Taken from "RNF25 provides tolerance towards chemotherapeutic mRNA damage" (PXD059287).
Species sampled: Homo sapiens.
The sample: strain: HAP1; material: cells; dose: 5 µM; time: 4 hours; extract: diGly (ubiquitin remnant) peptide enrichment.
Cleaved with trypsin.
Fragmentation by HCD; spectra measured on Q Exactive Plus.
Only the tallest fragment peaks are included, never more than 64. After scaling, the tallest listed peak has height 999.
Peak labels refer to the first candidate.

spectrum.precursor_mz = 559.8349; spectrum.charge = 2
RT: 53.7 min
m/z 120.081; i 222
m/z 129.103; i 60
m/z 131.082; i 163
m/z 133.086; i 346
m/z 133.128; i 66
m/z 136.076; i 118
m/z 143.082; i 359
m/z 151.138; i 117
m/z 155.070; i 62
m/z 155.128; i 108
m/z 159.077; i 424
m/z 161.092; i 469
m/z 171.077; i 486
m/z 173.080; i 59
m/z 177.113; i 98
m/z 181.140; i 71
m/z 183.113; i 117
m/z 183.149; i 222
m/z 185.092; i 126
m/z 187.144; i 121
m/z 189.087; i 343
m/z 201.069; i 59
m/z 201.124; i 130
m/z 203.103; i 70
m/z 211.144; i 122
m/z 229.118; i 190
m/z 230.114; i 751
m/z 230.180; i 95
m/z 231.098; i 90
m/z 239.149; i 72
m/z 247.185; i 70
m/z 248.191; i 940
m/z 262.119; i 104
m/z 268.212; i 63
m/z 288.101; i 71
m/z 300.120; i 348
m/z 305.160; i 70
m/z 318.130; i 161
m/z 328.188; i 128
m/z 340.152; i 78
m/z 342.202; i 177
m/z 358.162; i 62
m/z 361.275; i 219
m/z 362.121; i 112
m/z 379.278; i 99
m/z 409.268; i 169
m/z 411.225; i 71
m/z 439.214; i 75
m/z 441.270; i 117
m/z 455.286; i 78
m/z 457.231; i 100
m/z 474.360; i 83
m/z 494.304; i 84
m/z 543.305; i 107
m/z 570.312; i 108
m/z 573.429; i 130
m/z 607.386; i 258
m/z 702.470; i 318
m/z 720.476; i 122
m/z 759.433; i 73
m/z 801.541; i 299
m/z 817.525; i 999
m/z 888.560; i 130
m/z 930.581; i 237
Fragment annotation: y1 +K[+4.0251] 151.14, y2 +P 248.19, y3 +L 361.28, y4 +L 474.36, y5 +V 573.43, y6 +E 702.47, y7 +V 801.54, y8 +E 930.58, b2 +ST 189.09, b3 +E 318.13, y1-H2O 133.13, y2-H2O 230.18, b2-H2O 171.08, b3-H2O 300.12, a2 161.09, internal VEV 328.19, internal EVE-H2O 340.15, internal EVL 342.20, internal EVE 358.16, internal VEVL 441.27, internal EVLL 455.29, internal EVEV 457.23
ID: STEVEVLLPK[+4.0251]
Probability correct: 99%
Formula: C50H83[2H]4N11O17; Precursor mass error: +1.8 ppm; Share of listed intensity explained: 42%; Bond coverage: 8 of 9; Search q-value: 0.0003; From protein: Serpin B9 (SERPINB9, P50453); Organism: Homo sapiens; Measured neutral mass: 1117.655 Da